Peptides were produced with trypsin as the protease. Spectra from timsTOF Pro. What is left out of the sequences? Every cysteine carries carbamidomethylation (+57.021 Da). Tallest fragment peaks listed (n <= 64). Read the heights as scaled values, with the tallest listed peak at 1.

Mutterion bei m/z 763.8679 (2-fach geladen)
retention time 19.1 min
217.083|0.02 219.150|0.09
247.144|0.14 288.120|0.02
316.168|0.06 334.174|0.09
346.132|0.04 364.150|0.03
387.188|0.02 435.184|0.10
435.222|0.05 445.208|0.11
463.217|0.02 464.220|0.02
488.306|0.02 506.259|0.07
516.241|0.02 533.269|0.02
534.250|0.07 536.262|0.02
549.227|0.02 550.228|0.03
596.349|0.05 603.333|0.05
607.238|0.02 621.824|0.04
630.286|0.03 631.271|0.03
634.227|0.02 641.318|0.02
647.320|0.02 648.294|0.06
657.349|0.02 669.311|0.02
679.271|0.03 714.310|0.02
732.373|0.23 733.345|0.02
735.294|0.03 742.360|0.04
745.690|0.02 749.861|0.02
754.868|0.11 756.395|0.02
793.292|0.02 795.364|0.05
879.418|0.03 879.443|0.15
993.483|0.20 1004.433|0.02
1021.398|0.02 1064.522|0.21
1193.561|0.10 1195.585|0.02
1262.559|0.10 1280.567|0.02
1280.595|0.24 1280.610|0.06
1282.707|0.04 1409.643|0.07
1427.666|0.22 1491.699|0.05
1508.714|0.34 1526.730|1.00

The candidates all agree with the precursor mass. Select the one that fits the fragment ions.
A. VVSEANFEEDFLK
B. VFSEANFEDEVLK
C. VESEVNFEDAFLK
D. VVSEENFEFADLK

Which one? B, VFSEANFEDEVLK.

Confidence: 0.99
Peak labels: 219.150 a(2) | 247.144 b(2) | 288.120 int SEA | 316.168 b(3)-H2O | 334.174 b(3) | 364.150 int FSE | 435.184 int FSEA | 435.222 a(4) | 445.208 b(4)-H2O | 463.217 b(4) | 488.306 y(4) | 506.259 a(5) | 516.241 b(5)-H2O | 534.250 b(5) | 603.333 y(5) | 630.286 b(6)-H2O | 631.271 b(6)-NH3 | 648.294 b(6) | 732.373 y(6) | 754.868 precursor-H2O++ | 795.364 b(7) | 879.443 y(7) | 993.483 y(8) | 1064.522 y(9) | 1193.561 y(10) | 1280.595 y(11) | 1409.643 y(12)-H2O | 1427.666 y(12) | 1526.730 precursor